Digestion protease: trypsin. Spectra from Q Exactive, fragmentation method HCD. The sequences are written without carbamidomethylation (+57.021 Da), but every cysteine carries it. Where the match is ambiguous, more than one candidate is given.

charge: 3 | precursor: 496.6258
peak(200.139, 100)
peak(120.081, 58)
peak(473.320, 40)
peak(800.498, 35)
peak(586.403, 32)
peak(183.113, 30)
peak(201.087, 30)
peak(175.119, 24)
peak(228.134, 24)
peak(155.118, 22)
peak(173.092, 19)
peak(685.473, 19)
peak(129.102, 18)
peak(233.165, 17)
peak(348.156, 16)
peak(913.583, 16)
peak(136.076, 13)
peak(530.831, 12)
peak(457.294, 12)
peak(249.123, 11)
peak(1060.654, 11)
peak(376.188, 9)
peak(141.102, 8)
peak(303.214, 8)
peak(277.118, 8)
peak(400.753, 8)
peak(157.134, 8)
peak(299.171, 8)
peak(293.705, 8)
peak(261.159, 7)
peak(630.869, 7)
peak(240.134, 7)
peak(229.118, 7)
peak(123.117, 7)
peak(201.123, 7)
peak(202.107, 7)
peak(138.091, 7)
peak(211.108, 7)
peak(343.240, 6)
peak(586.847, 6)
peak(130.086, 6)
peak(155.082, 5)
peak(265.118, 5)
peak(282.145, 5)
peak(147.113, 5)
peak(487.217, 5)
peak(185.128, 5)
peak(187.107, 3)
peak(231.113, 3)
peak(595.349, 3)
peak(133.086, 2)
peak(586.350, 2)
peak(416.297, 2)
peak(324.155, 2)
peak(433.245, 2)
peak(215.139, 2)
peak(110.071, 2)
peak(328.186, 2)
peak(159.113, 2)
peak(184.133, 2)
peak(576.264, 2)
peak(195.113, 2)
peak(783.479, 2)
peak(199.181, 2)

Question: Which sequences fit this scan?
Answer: NLAEFLDVLGLKR
Certainty: confident

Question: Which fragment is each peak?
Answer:
immonium F: 120.081
internal LA-CO: 157.134
internal AE-CO: 173.092
y(1): 175.119
internal LA: 185.128
a(2): 200.139
internal AE: 201.087
internal LD-CO: 201.123
b(2)-NH3: 211.108
b(2): 228.134
internal LD: 229.118
internal FL-CO: 233.165
internal EF-CO: 249.123
internal FL: 261.159
internal EF: 277.118
b(3)-NH3: 282.145
y(5) 2+: 293.705
b(3): 299.171
y(2): 303.214
internal LDV: 328.186
y(6) 2+: 343.240
internal AEF: 348.156
internal FLD: 376.188
y(7) 2+: 400.753
y(3): 416.297
y(8) 2+: 457.294
y(4): 473.320
y(9) 2+: 530.831
y(10)-H2O 2+: 586.350
y(5): 586.403
y(10) 2+: 595.349
y(11) 2+: 630.869
y(6): 685.473
y(7)-NH3: 783.479
y(7): 800.498
y(8): 913.583
y(9): 1060.654

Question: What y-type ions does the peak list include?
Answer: y1, y2, y3, y4, y5, y6, y7, y8, y9, y10 and y11.

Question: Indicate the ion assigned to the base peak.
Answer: m/z 200.139 is labelled a(2), which refers to the first 2 residues (NL), charge 1+, minus CO.